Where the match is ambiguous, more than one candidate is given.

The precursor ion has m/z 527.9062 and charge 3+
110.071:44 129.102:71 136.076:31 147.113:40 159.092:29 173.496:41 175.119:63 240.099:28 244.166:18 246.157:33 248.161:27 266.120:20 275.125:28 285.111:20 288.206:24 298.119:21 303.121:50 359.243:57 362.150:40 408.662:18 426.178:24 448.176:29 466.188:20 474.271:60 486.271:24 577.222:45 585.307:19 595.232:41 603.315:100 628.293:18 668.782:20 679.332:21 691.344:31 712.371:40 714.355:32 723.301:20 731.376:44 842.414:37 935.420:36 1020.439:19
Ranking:
  [Formyl]-HHYEQQQEDLAR (0.90)
Chemical formula: C66H96N22O24; Theoretical neutral mass: 1580.6968 Da; Precursor mass error: -0.0 ppm; Cleavages seen: 10 of 11; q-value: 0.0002
Peak assignments:
* 110.071 = immonium H
* 136.076 = immonium Y
* 175.119 = y1
* 246.157 = y2
* 275.125 = a2
* 285.111 = b2-H2O
* 298.119 = b4^2
* 303.121 = b2
* 359.243 = y3
* 362.150 = b5^2
* 426.178 = b6^2
* 448.176 = b3-H2O
* 466.188 = b3
* 474.271 = y4
* 577.222 = b4-H2O
* 585.307 = y5-H2O
* 595.232 = b4
* 603.315 = y5
* 668.782 = b10^2
* 714.355 = y6-NH3
* 723.301 = b5
* 731.376 = y6
* 842.414 = y7-NH3

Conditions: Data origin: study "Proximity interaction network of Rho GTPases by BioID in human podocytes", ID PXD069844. The sample derives from Homo sapiens. BioID proximity labelling in immortalized human podocytes with BirA-tagged RhoA, Rac1 and Cdc42 baits. Baits cover wild-type, nucleotide-free and constitutively active forms to map interactors of each nucleotide state. Recorded for this sample: material: immortalized podocytes, streptavidin pulldown; treatment: BioID bait Cdc42; genotype: wild type. Proteolysis was carried out with trypsin. Note that the instrument was Orbitrap Fusion.